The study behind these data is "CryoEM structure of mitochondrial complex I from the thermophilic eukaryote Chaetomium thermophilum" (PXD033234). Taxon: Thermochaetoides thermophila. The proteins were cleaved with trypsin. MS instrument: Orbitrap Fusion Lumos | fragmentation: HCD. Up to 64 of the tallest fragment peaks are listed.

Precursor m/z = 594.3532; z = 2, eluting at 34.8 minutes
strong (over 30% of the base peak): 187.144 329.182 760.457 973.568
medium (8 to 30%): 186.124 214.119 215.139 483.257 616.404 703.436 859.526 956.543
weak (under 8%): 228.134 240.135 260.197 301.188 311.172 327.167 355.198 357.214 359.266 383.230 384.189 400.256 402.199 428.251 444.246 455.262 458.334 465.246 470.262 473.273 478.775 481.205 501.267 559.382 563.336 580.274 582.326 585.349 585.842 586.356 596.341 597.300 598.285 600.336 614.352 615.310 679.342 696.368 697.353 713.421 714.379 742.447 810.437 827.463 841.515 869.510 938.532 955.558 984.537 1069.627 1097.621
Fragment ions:
186.124: internal NV-CO
187.144: a2+
214.119: internal NV
215.139: b2+
228.134: internal LN
260.197: y2+
301.188: a3+
311.172: b3-H2O+
329.182: b3+
357.214: internal GTVV
359.266: y3+
400.256: a4+
428.251: b4+
458.334: y4+
478.775: y10-NH3++
559.382: y5+
585.349: parent-H2O++
585.842: parent-NH3++
616.404: y6+
703.436: y7+
742.447: y8-H2O+
760.457: y8+
841.515: y9-H2O+
859.526: y9+
955.558: y10-H2O+
956.543: y10-NH3+
973.568: y10+
1069.627: y11-NH3+
Interpretation: TLNVGSGTVVIK [0.99]
Formula: C52H94N14O17 | Precursor error: -0.2 ppm | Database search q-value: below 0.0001 | Protein match: Putative lipid-binding protein (CTHT_0056130, G0SC68) | Residues: 1421-1432 | Protein's organism: Chaetomium thermophilum